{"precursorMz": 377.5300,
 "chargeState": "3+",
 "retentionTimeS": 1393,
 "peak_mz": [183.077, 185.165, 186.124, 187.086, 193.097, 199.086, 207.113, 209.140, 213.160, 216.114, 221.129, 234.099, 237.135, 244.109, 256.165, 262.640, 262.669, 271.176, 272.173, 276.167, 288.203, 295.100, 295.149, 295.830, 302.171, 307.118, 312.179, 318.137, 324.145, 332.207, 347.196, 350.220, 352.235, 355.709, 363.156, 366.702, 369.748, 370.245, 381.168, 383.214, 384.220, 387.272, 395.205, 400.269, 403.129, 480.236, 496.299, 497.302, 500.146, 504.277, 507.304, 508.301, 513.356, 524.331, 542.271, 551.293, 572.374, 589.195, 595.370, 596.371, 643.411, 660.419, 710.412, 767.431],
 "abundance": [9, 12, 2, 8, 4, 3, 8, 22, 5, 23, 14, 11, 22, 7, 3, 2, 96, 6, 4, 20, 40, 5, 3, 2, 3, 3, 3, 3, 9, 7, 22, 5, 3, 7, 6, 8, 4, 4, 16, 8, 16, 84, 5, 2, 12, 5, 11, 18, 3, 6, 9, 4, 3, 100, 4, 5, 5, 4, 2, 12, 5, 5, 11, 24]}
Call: EAYGWHVIR
Probability correct: 99%
Also possible: none
Elemental formula: C53H75N15O13
Calculated mass: 1129.5669 Da
Backbone bonds with an ion: 5 of 8
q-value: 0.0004
Observed mass: 1129.568 Da
Specificity: one end was not made by the enzyme
Stretches of unproven order: E1-Y3, I8-R9
Marked peaks:
288.203 y2
387.272 y3
524.331 y4
262.669 y4++
710.412 y5
355.709 y5++
767.431 y6
384.220 y6++
271.176 y2-NH3
370.245 y3-NH3
507.304 y4-NH3
347.196 y5-NH3++
183.077 b2-H2O
185.165 internal VI-CO
209.140 internal HV-CO
213.160 internal VI
216.114 internal GW-CO
237.135 internal HV
244.109 internal GW
324.145 internal WH
350.220 internal HVI
381.168 internal GWH
480.236 internal GWHV

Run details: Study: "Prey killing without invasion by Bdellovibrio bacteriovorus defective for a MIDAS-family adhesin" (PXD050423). The sample: organism: Escherichia coli prey with Bdellovibrio bacteriovorus predator; strain: B. bacteriovorus HD100 Δbd0875 on E. coli S17-1; material: empty bdelloplasts enriched by Percoll gradient; genotype: predator deletion of bd0875 (MIDAS adhesin). Digest: trypsin. Instrument: Q Exactive, HCD.